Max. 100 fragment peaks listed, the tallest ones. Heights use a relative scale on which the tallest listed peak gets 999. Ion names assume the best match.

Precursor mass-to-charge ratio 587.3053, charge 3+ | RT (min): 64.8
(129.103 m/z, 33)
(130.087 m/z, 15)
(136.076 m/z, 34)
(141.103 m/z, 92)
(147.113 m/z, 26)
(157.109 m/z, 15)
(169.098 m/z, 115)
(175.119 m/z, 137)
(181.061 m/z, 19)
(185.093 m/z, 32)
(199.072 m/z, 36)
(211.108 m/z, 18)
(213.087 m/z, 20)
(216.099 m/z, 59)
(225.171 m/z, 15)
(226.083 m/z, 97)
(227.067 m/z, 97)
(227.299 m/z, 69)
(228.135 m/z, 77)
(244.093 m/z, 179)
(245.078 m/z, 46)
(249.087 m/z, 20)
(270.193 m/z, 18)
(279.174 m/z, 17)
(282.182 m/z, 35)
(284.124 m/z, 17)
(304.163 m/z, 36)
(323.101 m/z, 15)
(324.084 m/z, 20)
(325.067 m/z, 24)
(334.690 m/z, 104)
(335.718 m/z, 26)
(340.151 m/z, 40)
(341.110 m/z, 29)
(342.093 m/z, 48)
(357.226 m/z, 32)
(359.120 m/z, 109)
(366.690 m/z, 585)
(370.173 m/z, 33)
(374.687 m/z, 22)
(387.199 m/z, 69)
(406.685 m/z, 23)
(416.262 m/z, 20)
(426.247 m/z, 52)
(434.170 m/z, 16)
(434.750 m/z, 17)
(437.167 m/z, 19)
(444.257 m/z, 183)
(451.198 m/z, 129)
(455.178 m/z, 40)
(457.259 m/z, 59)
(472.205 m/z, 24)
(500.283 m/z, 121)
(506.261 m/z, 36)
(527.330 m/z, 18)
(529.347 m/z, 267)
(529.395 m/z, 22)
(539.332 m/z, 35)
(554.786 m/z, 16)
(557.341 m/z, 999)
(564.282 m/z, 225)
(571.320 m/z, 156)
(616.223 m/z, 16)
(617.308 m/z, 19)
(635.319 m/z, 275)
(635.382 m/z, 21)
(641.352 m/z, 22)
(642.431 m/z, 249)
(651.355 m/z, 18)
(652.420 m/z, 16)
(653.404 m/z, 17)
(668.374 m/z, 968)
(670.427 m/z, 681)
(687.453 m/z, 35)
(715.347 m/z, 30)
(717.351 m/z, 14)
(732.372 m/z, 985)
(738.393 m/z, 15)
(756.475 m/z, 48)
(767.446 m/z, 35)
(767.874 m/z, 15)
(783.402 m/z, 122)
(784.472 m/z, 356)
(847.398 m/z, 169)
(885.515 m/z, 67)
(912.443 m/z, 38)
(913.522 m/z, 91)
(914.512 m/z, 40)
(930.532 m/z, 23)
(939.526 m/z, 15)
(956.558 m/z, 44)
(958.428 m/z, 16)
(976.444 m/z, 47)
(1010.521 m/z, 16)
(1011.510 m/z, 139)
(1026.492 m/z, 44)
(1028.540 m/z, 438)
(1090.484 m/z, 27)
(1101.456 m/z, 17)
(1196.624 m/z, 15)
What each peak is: 175.119 [y(1)], 304.163 [y(2)], 451.198 [y(3)], 564.282 [y(4)], 635.319 [y(5)], 732.372 [y(6)], 366.690 [y(6)++], 847.398 [y(7)], 976.444 [y(8)], 1090.484 [y(9)], 270.193 [b(2)], 357.226 [b(3)], 444.257 [b(4)], 557.341 [b(5)], 279.174 [b(5)++], 670.427 [b(6)], 335.718 [b(6)++], 784.472 [b(7)], 457.259 [b(8)++], 1028.540 [b(9)], 1196.624 [b(11)], 157.109 [y(1)-H2O], 387.199 [y(3)-CH4SO], 434.170 [y(3)-NH3], 500.283 [y(4)-CH4SO], 571.320 [y(5)-CH4SO], 617.308 [y(5)-H2O], 668.374 [y(6)-CH4SO], 715.347 [y(6)-NH3], 334.690 [y(6)-CH4SO++], 783.402 [y(7)-CH4SO], 912.443 [y(8)-CH4SO], 958.428 [y(8)-H2O], 1026.492 [y(9)-CH4SO], 426.247 [b(4)-H2O], 539.332 [b(5)-H2O], 652.420 [b(6)-H2O], 653.404 [b(6)-NH3], 767.446 [b(7)-NH3], 1010.521 [b(9)-H2O], 1011.510 [b(9)-NH3], 506.261 [b(9)-NH3++], 554.786 [b(10)-NH3++], 416.262 [a(4)], 529.347 [a(5)], 642.431 [a(6)], 756.475 [a(7)], 141.103 [internal PA-CO], 169.098 [internal PA], 185.093 [internal DP-CO], 213.087 [internal DP], 216.099 [internal NE-CO], 226.083 [internal NE-H2O], 227.067 [internal ED-H2O], 228.135 [internal LN], 244.093 [internal NE], 245.078 [internal ED], 282.182 [internal PAI], 284.124 [internal DPA], 341.110 [internal NED-H2O], 359.120 [internal NED], 472.205 [internal LNED]
Top candidate: RLSSLLNEDPAIM[Oxidation]ER, 0.99
Mass error: +0.4 ppm
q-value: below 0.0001
Measured neutral mass: 1758.894 Da

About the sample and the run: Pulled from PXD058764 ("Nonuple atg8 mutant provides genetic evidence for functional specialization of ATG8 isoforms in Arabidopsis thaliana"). The analysed material came from Arabidopsis thaliana. The protease used was trypsin. Recorded with HCD fragmentation (instrument: Orbitrap Exploris 480).